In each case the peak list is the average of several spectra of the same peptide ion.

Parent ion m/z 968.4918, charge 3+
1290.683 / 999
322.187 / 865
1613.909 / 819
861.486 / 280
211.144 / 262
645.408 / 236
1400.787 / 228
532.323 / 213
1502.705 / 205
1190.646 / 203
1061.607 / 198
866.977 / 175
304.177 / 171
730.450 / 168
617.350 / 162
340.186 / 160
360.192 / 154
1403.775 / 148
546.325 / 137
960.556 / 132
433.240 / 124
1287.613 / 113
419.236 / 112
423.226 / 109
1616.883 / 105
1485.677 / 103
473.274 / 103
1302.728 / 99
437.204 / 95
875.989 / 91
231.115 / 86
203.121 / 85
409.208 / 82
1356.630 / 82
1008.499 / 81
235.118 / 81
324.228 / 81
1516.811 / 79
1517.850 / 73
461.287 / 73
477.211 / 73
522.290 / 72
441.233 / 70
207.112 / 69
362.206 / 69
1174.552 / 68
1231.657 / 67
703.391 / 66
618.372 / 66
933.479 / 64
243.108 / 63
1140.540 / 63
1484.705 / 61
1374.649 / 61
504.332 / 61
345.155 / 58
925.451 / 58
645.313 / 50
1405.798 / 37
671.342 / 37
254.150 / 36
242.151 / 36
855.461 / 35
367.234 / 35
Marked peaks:
433.240 y4
546.325 y5
730.450 y7
861.486 y8
960.556 y9
1061.607 y10
1190.646 y11
1400.787 y13
1616.883 y15
477.211 b4
645.313 b6
1174.552 b10
1287.613 b11
1374.649 b12
345.155 b3-H2O
1356.630 b12-H2O
1485.677 b13-H2O
207.112 a2
340.186 Q(deam)PI internal
441.233 PIET internal
671.342 PIETVM internal
Call: FSQNPAYHTQLSQ(deam)PIETVMLALNTAK
Match confidence: confident, 99%
Alternatives: -
Mods: deamidation on Q13
Monoisotopic mass: 2902.4535 Da
Matched intensity: 28%
Cleavages seen: 13 of 25
Protein: Nickel-binding periplasmic protein (nikA, P33590)
Position in protein: 254-279

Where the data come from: Sampled organism(s): Escherichia coli. Fragment ions were generated by HCD.